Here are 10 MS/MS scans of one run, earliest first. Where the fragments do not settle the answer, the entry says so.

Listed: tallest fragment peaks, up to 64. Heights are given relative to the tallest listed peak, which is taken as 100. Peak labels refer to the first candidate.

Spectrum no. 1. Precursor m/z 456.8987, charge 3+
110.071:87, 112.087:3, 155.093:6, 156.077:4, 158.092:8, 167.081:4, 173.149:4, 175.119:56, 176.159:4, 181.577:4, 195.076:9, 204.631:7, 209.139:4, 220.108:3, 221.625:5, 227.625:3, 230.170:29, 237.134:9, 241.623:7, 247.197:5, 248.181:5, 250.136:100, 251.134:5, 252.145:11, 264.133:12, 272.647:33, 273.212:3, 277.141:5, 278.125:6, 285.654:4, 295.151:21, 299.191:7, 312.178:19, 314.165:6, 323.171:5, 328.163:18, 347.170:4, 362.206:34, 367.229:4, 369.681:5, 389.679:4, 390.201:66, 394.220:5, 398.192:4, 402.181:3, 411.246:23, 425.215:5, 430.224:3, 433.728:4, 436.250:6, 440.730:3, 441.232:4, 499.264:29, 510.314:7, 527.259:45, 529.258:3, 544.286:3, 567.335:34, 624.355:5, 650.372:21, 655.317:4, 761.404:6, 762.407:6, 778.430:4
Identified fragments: nothing assigned
Plausible peptides: none found

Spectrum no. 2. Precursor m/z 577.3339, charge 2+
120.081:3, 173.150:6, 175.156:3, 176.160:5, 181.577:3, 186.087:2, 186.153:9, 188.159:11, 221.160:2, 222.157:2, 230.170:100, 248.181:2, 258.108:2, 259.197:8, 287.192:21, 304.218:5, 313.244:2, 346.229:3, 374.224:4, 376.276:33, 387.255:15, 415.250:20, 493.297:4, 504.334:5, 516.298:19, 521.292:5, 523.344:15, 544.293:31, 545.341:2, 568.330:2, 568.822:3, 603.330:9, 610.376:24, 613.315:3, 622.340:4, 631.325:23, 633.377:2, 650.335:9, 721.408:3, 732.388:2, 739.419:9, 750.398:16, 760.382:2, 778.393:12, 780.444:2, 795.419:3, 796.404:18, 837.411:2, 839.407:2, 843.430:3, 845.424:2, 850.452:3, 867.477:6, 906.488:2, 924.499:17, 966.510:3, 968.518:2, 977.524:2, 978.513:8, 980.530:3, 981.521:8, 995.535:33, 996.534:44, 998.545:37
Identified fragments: nothing assigned
Plausible peptides: no confident match

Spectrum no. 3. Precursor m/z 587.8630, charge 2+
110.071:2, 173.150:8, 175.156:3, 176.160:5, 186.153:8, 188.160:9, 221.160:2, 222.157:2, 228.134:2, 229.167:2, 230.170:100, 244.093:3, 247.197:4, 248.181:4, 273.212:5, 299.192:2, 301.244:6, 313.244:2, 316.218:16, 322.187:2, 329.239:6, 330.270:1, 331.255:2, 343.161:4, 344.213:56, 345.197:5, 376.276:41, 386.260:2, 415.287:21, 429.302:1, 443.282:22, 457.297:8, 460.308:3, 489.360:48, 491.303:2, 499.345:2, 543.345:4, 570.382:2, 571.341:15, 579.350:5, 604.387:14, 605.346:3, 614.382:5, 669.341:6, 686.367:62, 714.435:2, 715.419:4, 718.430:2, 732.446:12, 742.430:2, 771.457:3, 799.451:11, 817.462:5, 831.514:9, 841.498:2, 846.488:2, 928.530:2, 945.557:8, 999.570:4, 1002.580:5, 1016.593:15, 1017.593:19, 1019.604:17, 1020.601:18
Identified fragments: nothing assigned
Plausible peptides: unassigned

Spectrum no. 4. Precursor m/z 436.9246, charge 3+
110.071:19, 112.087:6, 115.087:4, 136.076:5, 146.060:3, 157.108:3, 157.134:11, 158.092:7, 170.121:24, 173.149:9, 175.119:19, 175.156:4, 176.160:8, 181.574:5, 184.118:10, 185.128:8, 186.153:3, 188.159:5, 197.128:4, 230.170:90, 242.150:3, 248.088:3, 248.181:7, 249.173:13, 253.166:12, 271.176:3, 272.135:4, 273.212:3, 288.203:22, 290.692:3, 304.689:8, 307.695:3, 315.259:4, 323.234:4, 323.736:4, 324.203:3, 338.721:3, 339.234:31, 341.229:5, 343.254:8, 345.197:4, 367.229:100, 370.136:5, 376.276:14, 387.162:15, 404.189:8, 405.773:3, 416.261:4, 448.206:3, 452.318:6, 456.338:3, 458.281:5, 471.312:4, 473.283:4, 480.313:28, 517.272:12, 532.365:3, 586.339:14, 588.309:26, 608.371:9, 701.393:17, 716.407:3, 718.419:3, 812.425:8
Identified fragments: nothing assigned
Plausible peptides: not identified

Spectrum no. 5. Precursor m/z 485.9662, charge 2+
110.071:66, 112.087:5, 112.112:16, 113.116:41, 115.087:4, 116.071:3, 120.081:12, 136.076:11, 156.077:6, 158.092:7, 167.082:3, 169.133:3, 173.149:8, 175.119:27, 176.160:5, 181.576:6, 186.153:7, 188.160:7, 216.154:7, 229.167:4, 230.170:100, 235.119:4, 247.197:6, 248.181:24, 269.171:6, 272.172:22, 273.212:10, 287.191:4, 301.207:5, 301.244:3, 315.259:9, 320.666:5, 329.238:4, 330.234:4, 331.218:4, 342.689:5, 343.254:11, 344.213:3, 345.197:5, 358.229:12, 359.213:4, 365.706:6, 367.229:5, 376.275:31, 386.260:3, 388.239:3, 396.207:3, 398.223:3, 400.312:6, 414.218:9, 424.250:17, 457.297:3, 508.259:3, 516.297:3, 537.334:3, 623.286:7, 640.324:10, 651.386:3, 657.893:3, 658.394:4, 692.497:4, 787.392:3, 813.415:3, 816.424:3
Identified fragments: nothing assigned
Plausible peptides: no confident match

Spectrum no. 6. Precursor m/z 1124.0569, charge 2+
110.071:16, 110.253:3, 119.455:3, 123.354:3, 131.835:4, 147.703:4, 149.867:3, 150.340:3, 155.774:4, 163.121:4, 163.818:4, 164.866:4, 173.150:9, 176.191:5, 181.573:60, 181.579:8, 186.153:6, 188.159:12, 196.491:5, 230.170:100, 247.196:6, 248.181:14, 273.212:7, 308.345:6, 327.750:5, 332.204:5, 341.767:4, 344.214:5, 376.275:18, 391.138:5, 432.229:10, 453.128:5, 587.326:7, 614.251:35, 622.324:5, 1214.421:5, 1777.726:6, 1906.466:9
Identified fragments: nothing assigned
Plausible peptides: none found

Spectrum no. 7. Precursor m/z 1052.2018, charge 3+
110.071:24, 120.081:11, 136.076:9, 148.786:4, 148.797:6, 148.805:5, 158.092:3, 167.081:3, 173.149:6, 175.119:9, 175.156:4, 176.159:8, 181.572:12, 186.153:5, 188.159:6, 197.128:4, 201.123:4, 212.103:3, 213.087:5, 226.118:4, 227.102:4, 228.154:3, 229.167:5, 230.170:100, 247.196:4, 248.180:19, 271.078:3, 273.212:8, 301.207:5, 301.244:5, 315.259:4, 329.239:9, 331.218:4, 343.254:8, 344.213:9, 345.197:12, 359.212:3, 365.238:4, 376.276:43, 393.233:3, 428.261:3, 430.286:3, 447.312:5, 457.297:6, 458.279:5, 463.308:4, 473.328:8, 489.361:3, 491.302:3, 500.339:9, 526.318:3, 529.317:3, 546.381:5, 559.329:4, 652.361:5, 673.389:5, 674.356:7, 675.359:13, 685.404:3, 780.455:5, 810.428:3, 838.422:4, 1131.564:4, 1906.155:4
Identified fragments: nothing assigned
Plausible peptides: no confident match

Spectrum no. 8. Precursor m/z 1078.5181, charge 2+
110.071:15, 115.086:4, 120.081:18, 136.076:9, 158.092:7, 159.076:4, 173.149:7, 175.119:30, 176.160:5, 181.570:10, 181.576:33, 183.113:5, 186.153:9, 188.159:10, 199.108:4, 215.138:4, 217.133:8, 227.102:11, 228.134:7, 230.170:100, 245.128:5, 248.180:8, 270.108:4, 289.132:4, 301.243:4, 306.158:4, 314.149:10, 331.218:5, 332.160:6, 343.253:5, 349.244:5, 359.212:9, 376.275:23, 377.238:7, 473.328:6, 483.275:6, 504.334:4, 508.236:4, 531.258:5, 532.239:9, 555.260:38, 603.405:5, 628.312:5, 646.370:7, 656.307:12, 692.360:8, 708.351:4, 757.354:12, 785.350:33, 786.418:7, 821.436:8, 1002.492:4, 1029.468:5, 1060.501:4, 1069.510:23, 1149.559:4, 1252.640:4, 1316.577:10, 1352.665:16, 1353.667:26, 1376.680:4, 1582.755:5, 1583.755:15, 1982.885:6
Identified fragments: nothing assigned
Plausible peptides: no reliable match

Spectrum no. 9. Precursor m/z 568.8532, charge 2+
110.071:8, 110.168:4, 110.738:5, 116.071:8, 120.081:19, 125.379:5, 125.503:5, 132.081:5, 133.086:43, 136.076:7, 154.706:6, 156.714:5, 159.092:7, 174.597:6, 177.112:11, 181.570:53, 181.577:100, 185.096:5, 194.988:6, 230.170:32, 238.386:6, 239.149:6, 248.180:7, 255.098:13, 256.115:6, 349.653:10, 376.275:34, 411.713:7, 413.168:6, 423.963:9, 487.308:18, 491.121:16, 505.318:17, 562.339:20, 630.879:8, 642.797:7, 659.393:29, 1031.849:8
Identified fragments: nothing assigned
Plausible peptides: no confident match

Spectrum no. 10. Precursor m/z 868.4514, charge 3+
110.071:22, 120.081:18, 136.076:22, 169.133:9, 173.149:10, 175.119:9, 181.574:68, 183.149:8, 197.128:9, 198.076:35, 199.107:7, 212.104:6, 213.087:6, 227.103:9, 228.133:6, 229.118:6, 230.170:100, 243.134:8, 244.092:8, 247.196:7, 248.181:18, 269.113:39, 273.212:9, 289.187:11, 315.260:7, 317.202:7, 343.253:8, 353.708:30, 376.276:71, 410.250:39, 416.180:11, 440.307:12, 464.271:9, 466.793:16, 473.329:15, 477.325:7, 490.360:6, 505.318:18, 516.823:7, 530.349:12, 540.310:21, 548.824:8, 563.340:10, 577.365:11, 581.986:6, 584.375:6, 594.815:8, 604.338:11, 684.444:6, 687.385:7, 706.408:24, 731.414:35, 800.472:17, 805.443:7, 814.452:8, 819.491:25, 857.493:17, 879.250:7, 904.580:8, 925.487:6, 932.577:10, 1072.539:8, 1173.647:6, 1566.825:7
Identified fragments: nothing assigned
Plausible peptides: no peptide assigned

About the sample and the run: The sample comes from Mus musculus. The digesting enzyme was trypsin. Note that the data were acquired on Orbitrap Eclipse with HCD fragmentation.